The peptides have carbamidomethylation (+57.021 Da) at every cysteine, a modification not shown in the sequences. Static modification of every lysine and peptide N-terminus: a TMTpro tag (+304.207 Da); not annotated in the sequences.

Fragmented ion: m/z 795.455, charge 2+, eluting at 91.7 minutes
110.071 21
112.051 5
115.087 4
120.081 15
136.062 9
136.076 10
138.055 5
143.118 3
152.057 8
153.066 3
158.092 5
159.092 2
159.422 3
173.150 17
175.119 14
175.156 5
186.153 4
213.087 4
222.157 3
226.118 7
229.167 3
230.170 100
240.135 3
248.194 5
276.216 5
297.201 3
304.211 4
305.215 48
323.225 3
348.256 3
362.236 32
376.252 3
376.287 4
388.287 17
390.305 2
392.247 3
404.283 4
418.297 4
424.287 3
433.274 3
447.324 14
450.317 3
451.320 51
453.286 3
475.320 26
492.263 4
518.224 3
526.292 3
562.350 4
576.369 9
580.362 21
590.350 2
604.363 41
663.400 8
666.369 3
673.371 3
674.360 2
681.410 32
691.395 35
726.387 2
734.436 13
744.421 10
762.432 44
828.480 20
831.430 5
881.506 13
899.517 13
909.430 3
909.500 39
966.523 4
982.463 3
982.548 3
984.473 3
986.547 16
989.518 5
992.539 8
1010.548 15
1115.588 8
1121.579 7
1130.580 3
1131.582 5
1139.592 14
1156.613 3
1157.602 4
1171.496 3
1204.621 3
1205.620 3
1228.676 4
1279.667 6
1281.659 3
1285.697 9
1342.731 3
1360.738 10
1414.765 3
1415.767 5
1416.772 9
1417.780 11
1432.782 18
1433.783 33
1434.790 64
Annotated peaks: 451.320 y1, 580.362 y2, 681.410 y3, 828.480 y4, 899.517 y5, 986.547 y6, 1115.588 y7, 1228.676 y8, 362.236 b1, 475.320 b2, 604.363 b3, 691.395 b4, 762.432 b5, 909.500 b6, 1010.548 b7, 1139.592 b8, 562.350 y2-H2O, 663.400 y3-H2O, 881.506 y5-H2O, 744.421 b5-H2O, 992.539 b7-H2O, 1121.579 b8-H2O, 447.324 a2, 576.369 a3, 734.436 a5, 982.548 a7, 120.081 F immonium, 305.215 cleaved tag
Peptide candidates: {"GLESAFTEK": "confident, 99%"}
Formula: C59[13C]14H118N12[15N]4O22 | Monoisotopic mass: 1588.8958 Da | Source protein: A-kinase anchor protein 13 (AKAP13, Q12802) | Location: 1291-1299 | Taxon: Homo sapiens | Order taken from the database: none

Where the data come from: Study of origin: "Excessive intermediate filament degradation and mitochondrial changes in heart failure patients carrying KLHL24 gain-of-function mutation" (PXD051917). Taxonomy: Homo sapiens. The digest was prepared with trypsin. Instrument = Orbitrap Exploris 480; fragmentation = HCD.